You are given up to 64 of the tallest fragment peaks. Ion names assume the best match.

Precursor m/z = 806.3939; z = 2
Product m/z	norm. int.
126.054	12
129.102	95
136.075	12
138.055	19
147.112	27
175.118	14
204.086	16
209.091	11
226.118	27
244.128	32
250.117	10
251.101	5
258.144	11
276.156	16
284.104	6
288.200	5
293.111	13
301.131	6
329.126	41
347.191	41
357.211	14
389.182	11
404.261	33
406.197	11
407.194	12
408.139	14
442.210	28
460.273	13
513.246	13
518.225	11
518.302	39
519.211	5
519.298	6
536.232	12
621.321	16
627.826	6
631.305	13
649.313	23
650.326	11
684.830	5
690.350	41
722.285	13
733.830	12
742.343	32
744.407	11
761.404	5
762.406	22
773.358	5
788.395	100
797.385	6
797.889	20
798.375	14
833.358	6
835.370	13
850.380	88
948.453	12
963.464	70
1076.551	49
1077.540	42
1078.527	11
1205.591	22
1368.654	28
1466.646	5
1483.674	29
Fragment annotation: 147.112 y1, 404.261 y3, 518.302 y4, 690.350 y6, 850.380 y7, 963.464 y8, 1076.551 y9, 1205.591 y10, 1368.654 y11, 684.830 y11^2+, 1483.674 y12, 742.343 y12^2+, 244.128 b2, 407.194 b3, 536.232 b4, 649.313 b5, 762.406 b6, 129.102 y1-18, 833.358 y7-17, 1466.646 y12-17, 733.830 y12-17^2+, 226.118 b2-18, 389.182 b3-18, 518.225 b4-18, 519.211 b4-17, 631.305 b5-18, 621.321 a5, 797.385 parent-18^2+, 293.111 internal-YE, 406.197 internal-YEL, 408.139 internal-N[Deamidated]YE, 136.075 immonium Y
Top hit: KN[Deamidated]YELLC[Carbamidomethyl]GDNTRK
Confidence: confident, 99%
Modifications: deamidation on N2 and carbamidomethylation on C7
Mass error: +0.6 ppm
Matched intensity: 60%
Cleavages seen: 10 of 12
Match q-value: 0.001
Protein match: Serotransferrin (TF, Q29443)
Position in protein: 244-256
Observed mass: 1610.773 Da
Order not shown by the fragments: G8-D9, T11-R12

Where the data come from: The study covers Aedes aegypti and Dengue virus. The protein sample was treated with trypsin for digestion.